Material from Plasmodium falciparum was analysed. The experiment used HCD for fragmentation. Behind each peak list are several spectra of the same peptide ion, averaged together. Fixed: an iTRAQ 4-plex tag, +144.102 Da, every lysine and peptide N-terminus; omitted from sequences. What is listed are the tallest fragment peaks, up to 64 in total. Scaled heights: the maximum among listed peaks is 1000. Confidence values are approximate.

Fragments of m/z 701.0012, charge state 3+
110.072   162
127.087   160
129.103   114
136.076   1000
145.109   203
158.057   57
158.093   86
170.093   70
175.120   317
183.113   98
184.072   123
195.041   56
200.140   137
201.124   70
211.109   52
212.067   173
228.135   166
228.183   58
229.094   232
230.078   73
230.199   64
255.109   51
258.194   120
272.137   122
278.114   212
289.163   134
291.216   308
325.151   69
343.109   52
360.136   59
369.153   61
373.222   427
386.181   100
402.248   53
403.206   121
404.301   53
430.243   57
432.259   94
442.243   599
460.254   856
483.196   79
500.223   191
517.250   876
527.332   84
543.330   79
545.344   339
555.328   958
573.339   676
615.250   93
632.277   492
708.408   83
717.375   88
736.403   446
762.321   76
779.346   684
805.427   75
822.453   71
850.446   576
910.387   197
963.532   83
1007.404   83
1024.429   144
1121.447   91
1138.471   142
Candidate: LDSIYNINNMFDNNNR
Est. probability: 0.99
PTMs: only the fixed ones; Calculated monoisotopic mass: 2099.9816 Da; Share of listed intensity explained: 84%; Residues whose order the peaks leave open: none
Peak assignments: {"136.076": "Y immonium", "145.109": "cleaved tag", "158.093": "y1-NH3", "175.120": "y1", "183.113": "internal SI-H2O", "200.140": "internal NI-CO", "201.124": "internal SI", "228.135": "internal NI", "229.094": "internal NN", "230.078": "internal DN", "230.199": "a1", "258.194": "b1", "272.137": "y2-NH3", "278.114": "internal YN", "289.163": "y2", "360.136": "internal NNM", "373.222": "b2", "386.181": "y3-NH3", "403.206": "y3", "432.259": "a3", "442.243": "b3-H2O", "460.254": "b3", "500.223": "y4-NH3", "517.250": "y4", "545.344": "a4", "555.328": "b4-H2O", "573.339": "b4", "615.250": "y5-NH3", "632.277": "y5", "708.408": "a5", "736.403": "b5", "762.321": "y6-NH3", "779.346": "y6", "822.453": "a6", "850.446": "b6", "910.387": "y7", "963.532": "b7", "1007.404": "y8-NH3", "1024.429": "y8", "1121.447": "y9-NH3", "1138.471": "y9"}